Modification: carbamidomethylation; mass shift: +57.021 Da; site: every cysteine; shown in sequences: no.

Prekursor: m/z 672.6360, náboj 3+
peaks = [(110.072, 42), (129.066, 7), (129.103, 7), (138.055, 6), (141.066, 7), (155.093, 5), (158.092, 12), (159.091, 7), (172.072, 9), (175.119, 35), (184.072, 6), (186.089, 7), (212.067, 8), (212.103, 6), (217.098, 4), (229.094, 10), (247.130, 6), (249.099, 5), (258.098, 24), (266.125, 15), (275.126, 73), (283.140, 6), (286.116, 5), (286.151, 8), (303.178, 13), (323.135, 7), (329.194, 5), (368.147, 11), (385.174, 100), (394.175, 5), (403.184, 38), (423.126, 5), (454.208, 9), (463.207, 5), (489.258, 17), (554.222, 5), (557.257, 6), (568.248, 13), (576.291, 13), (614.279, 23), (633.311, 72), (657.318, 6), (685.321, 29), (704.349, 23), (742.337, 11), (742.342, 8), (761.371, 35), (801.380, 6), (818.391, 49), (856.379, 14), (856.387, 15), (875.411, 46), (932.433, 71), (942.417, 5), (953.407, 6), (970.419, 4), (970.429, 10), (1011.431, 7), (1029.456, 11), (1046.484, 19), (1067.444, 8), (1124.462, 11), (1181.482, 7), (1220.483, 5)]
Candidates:
  HHQPGGAGNNNGGGGAGSWQR | very strong, 99%
PTMs: none
Chemical formula: C81H118N34O28
Share of listed intensity explained: 83%
Bonds covered: 18 of 20
Observed mass: 2014.886 Da
Order taken from the database: P4-G5
Explained peaks: {"110.07": "imm(H)", "129.07": "int(GA)", "158.09": "y1-17", "159.09": "imm(W)", "172.07": "int(GN)", "175.12": "y1", "186.09": "int(GGA)", "212.10": "int(PGG)", "229.09": "int(NN)", "247.13": "a2", "266.13": "int(HQ)", "275.13": "b2", "283.14": "int(QPG)", "286.12": "int(GNN)", "286.15": "y2-17", "303.18": "y2", "385.17": "b3-18", "403.18": "b3", "454.21": "int(PGGAGN)", "489.26": "y3", "557.26": "b5", "576.29": "y4", "614.28": "b6", "633.31": "y5", "657.32": "a7", "685.32": "b7", "704.35": "y6", "742.34": "b8", "761.37": "y7", "818.39": "y8", "856.38": "b9", "875.41": "y9", "932.43": "y10", "953.41": "b10-17", "970.42": "b10", "1029.46": "y11-17", "1046.48": "y11", "1067.44": "b11-17", "1124.46": "b12-17", "1181.48": "b13-17"}

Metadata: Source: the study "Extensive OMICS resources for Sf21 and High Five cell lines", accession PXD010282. Organisms in this study: Spodoptera frugiperda and Trichoplusia ni. Peptides were generated by digestion with trypsin. Fragment peaks have been charge-reduced to 1+ wherever their charge could be determined.